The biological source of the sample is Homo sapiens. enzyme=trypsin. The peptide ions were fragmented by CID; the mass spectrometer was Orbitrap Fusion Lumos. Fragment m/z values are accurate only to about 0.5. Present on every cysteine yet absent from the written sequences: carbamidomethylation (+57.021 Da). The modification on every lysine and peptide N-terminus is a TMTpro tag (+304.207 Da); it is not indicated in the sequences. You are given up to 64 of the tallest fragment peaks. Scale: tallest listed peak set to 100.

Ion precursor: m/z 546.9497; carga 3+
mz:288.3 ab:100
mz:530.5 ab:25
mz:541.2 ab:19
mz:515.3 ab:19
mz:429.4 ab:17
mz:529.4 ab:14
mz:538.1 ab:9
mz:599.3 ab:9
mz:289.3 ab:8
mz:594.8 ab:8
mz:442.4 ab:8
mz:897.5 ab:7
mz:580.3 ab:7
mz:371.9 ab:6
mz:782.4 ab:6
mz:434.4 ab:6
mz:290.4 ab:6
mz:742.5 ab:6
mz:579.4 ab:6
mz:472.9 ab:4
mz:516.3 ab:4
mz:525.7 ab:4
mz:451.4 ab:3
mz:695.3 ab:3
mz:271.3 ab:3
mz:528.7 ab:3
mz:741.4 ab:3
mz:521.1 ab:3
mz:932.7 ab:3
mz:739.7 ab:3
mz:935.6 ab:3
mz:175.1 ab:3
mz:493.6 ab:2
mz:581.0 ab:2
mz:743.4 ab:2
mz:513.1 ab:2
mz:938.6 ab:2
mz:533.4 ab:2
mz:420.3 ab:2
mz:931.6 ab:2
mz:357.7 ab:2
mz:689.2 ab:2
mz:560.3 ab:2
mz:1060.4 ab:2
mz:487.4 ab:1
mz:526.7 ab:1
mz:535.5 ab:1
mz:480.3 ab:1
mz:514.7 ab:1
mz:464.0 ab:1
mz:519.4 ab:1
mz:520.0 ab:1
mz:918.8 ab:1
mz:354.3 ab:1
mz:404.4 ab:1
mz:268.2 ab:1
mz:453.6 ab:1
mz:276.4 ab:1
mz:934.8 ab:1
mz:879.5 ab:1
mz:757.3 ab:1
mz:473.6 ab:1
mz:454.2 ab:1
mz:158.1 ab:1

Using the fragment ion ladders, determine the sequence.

From precursor m/z 546.9497 and charge 3+, the neutral mass comes to 1637.827 Da.

In the y series, reading runs from the C-terminus and begins at water plus a proton (19.018):
y1 451.4: +432.4 = K(+304.21)
y2 580.3: +128.9 = E
y3 695.3: +115.0 = D
y4 782.4: +87.1 = S
y5 897.5: +115.1 = D
Mass difference, last y ion to MH+: 741.3 = an unread stretch

For the b series, read from the N-terminus and start from a proton (1.007):
b1 442.4: +441.4 = H with the terminal +304.21
b2 579.4: +137.0 = H
b3 742.5: +163.1 = Y

HHYDSDEK, calculated mass 1637.829 Da, is the peptide that was matched.

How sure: 99%
Fragment matches: b3++ = 371.9 | b4++ = 429.4 | y1-NH3 = 434.4 | b1 = 442.4 | y1 = 451.4 | b5++ = 472.9 | b6++ = 530.5 | parent-H2O+++ = 541.2 | b2 = 579.4 | y2 = 580.3 | b7++ = 594.8 | y7++ = 599.3 | y3 = 695.3 | b3 = 742.5 | b3 isotope = 743.4 | y4 = 782.4 | y5 = 897.5